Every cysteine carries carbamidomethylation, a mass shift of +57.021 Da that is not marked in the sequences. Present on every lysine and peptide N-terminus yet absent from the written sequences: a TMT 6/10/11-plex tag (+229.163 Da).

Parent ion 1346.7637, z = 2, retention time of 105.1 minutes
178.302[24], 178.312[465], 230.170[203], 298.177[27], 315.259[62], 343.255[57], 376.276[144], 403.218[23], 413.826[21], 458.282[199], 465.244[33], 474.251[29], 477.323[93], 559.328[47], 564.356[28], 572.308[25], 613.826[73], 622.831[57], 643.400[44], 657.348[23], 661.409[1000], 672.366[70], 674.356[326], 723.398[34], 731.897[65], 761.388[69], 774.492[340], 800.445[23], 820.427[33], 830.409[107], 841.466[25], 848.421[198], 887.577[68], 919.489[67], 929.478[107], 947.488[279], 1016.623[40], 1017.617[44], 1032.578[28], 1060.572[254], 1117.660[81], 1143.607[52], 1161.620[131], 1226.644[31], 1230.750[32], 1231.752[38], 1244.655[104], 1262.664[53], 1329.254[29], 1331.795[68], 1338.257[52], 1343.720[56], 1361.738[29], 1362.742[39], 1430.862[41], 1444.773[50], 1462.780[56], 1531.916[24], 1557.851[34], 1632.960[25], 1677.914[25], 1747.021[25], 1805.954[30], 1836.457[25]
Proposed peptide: IDTDSSVLTTVTLTEILPSTK
ID confidence: 99%
Modifications: only the fixed ones | Share of listed intensity explained: 81% | Bonds covered: 20 of 20 | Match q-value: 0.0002
Peak annotations: 230.170 cleaved tag | 298.177 internal LPS | 315.259 a1 | 343.255 b1 | 376.276 y1 | 403.218 internal TTVT | 458.282 b2 | 477.323 y2 | 559.328 b3 | 564.356 y3 | 643.400 y4-H2O | 661.409 y4 | 674.356 b4 | 761.388 b5 | 774.492 y5 | 820.427 a6 | 830.409 b6-H2O | 848.421 b6 | 887.577 y6 | 919.489 a7 | 929.478 b7-H2O | 947.488 b7 | 1016.623 y7 | 1032.578 a8 | 1060.572 b8 | 1117.660 y8 | 1143.607 b9-H2O | 1161.620 b9 | 1230.750 y9 | 1231.752 y9 isotope | 1244.655 b10-H2O | 1262.664 b10 | 1331.795 y10 | 1338.257 precursor-NH3++ | 1343.720 b11-H2O | 1361.738 b11 | 1362.742 b11 isotope | 1430.862 y11 | 1444.773 b12-H2O | 1462.780 b12 | 1531.916 y12 | 1557.851 b13-H2O | 1632.960 y13 | 1805.954 b15

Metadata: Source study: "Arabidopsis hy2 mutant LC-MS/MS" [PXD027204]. The biological material was derived from Arabidopsis thaliana. Recorded for this sample: strain: Col-4; material: seedlings; genotype: wild type; medium: half-strength Murashige and Skoog, 1% sucrose, agar; fraction: 5. The proteins were cleaved with trypsin. Instrument: Orbitrap Fusion Lumos (fragmentation by HCD).